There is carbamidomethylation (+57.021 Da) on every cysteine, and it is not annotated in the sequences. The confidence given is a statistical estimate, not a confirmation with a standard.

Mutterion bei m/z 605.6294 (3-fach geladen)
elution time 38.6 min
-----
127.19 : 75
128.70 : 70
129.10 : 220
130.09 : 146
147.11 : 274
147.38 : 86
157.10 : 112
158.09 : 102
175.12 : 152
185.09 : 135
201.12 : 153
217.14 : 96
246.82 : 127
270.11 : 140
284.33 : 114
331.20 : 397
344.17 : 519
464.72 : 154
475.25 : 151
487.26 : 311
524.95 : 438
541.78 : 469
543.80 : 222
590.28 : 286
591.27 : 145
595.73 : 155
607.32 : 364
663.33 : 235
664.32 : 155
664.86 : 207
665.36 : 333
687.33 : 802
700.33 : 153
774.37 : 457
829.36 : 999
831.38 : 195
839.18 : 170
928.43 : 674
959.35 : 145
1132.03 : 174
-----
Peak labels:
y1: 147.11
y3: 331.20
y5: 475.25
y6: 590.28
y7: 687.33
y7 2+: 344.17
y8: 774.37
b2: 185.09
b6: 700.33
b7: 829.36
b8: 928.43
b8 2+: 464.72
y1-H2O: 129.10
y1-NH3: 130.09
y13-H2O 2+: 664.32
a2: 157.10
LS internal: 201.12
PDG internal: 270.11
Best hit: SPERTEEVLSPDGSPSK [very strong, 99%]
Chemical formula: C75H123N21O31 | Mass error: -1.7 ppm | Intensity explained: 57% | Organism: Mus musculus | Measured neutral mass: 1813.866 Da

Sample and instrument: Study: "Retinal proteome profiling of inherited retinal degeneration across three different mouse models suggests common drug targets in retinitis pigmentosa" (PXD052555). Taxonomy: Mus musculus. The sample: material: retina; genotype: Pde6b rd10 homozygous; health: retinitis pigmentosa model; time: postnatal day 38; setting: dark rearing to postnatal day 28, then cyclic light rearing for 9 days; sex: female. Proteins were digested with trypsin. Acquisition details: instrument Q Exactive, fragmentation HCD.